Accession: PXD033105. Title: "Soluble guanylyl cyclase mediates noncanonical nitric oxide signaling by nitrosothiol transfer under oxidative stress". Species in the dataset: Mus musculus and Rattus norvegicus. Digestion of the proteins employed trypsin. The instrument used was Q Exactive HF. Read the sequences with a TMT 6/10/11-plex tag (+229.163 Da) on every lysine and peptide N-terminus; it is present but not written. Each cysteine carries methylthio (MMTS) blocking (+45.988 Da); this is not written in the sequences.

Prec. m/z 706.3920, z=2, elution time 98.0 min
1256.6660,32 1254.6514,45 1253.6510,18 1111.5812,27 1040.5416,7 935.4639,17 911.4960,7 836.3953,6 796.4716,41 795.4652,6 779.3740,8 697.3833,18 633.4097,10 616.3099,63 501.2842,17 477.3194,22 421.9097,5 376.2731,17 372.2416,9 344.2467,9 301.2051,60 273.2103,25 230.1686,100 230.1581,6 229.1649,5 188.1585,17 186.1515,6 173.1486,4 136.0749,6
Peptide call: AAEDYGVTK (very high)
Mods: only the fixed ones
Elemental formula: C57[13C]8H104N12[15N]2O20
Calculated mass: 1410.7760 Da
Precursor error: -4.7 ppm
Explained intensity: 76%
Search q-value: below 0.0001
Measured neutral mass: 1410.769 Da
Residues the ladder does not order: none
Interpreted peaks:
136.0749	immonium Y
230.1686	tag ion
273.2103	a_1
301.2051	b_1
344.2467	a_2
372.2416	b_2
376.2731	y_1
477.3194	y_2
501.2842	b_3
616.3099	b_4
633.4097	y_4
697.3833	p-18^2
779.3740	b_5
796.4716	y_5
836.3953	b_6
911.4960	y_6
935.4639	b_7
1040.5416	y_7
1111.5812	y_8